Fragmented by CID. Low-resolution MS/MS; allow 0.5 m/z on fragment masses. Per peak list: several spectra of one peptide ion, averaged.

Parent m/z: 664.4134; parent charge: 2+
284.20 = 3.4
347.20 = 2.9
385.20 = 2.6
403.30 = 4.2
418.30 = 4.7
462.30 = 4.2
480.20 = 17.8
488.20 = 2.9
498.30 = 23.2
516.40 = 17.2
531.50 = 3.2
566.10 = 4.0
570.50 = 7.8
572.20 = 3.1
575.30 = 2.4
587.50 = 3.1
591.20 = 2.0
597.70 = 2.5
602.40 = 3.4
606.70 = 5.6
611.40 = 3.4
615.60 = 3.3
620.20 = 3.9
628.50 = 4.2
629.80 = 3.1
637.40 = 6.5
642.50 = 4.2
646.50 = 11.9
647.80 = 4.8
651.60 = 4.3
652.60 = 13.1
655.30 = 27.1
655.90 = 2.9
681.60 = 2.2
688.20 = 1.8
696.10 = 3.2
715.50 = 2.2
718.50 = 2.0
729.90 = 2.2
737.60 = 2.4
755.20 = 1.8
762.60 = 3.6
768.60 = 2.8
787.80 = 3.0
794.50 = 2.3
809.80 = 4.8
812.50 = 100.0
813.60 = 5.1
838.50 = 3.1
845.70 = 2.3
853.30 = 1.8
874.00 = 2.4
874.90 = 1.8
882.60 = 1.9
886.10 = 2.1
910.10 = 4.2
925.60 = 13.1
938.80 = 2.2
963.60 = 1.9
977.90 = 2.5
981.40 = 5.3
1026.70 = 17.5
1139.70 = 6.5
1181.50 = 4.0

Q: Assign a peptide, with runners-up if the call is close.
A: STITLPIAIASLK (secure)

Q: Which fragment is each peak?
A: 284.20: b3-H2O, 347.20: y3, 385.20: b4-H2O, 403.30: b4, 418.30: y4, 488.20: a5, 498.30: b5-H2O, 516.40: b5, 531.50: y5, 602.40: y6, 655.30: precursor-H2O²⁺, 715.50: y7, 794.50: y8-H2O, 812.50: y8, 813.60: y8+i, 925.60: y9, 963.60: b10-H2O, 1026.70: y10, 1139.70: y11

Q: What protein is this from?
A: Cytochrome c oxidase assembly protein cox18, mitochondrial (cox18, O94587), residues 27 to 39.

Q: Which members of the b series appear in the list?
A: b4 and b5.